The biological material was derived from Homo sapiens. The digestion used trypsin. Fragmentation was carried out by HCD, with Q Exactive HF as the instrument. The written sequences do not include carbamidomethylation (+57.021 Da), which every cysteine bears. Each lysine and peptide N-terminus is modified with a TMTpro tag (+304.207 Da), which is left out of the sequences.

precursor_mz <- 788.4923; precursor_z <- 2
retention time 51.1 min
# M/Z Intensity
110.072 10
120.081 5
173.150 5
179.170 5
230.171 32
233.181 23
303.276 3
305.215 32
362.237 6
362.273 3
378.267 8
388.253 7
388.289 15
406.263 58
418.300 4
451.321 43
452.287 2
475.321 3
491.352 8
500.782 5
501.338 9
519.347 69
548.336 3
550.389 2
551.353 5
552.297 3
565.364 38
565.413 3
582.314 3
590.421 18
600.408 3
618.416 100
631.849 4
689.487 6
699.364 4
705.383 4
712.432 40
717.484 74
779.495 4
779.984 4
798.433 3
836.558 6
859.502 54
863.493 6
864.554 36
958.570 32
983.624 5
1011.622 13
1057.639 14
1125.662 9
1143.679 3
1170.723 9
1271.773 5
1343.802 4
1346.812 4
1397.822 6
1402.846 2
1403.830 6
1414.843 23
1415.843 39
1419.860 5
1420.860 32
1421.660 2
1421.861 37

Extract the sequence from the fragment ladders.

For the precursor at m/z 788.4923 in charge state 2+, the neutral mass is 1574.970 Da.

y ladder, starting at 19.018 for water plus a proton, read from the C-terminus:
y1 451.321: +432.303 = K(+304.21)
y2 565.364: +114.043 = N
y3 712.432: +147.068 = F
y4 859.502: +147.070 = F
y5 958.570: +99.068 = V
y6 1057.639: +99.069 = V
y7 1170.723: +113.084 = L/I
From the last y ion to the whole peptide (MH+): 405.25 = T with the terminal +304.21

From the N-terminus, the b series, with one proton (1.007) as its origin:
b1 406.263: +405.256 = T with the terminal +304.21
b2 519.347: +113.084 = L/I
b3 618.416: +99.069 = V
b4 717.484: +99.068 = V
b5 864.554: +147.070 = F
b6 1011.622: +147.068 = F
b7 1125.662: +114.040 = N
From the final b ion to the whole peptide (MH+ minus water): 432.30 = K(+304.21)

Peptide match TLVVFFNK; calc. mass 1574.968 Da. Note that the steps do not separate L from I.

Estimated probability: 0.99
Interpreted peaks: 618.416 = b3; 717.484 = b4; 519.347 = b2; 406.263 = b1; 859.502 = y4; 451.321 = y1; 712.432 = y3; 565.364 = y2; 864.554 = b5; 305.215 = cleaved tag; 958.570 = y5; 590.421 = a3; 1057.639 = y6; 1011.622 = b6; 1170.723 = y7; 501.338 = b2-H2O; 1125.662 = b7; 491.352 = a2; 378.267 = a1; 689.487 = a4; 836.558 = a5; 120.081 = F immonium; 983.624 = a6; 779.984 = prec-NH3²⁺; 779.495 = prec-H2O²⁺; 548.336 = y2-NH3; 600.408 = b3-H2O